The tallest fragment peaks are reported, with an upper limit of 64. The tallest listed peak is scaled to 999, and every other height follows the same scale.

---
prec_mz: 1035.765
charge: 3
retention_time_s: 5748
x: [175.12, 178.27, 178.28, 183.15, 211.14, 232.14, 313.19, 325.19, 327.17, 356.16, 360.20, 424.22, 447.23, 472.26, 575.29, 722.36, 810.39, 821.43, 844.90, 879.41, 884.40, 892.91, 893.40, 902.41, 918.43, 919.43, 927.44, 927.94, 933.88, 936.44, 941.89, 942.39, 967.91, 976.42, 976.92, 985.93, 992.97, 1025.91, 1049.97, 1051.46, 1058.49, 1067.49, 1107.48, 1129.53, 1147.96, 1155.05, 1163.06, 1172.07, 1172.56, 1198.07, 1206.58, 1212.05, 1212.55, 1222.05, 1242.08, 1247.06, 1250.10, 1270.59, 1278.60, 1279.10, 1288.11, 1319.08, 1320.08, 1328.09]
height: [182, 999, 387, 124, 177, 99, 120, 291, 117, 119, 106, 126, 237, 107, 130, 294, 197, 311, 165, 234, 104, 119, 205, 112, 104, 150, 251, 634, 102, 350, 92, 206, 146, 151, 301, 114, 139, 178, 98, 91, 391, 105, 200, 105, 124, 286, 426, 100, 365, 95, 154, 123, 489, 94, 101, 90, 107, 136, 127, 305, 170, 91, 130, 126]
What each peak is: 175.12 y1; 232.14 y2; 313.19 b4; 360.20 y3; 447.23 y4; 575.29 y5; 722.36 y6; 821.43 y7; 919.43 y8-NH3; 936.44 y8
Best candidate: AAIGS(ph)S(ph)PLNFPS(ph)SSQRQNSDVFQSQGR - less likely or AAIGSS(ph)PLNFPSSS(ph)QRQNS(ph)DVFQSQGR - less likely or AAIGSS(ph)PLNFPSS(ph)SQRQNS(ph)DVFQSQGR - less likely or AAIGSS(ph)PLNFPSS(ph)S(ph)QRQNSDVFQSQGR - less likely
Observed mass: 3104.273 Da

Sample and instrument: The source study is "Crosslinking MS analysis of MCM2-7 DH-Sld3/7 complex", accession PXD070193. Source organism: Saccharomyces cerevisiae. Conditions of this sample: run type: fraction series; material: purified MCM2-7 double hexamer-Sld3/Sld7 protein complex; treatment: BS3 crosslinking; dose: 5 mM BS3; extract: tryptic peptides, size exclusion enriched crosslinked peptides; fraction: SEC fraction 10. Protease used: trypsin. Instrument: Orbitrap Fusion Lumos.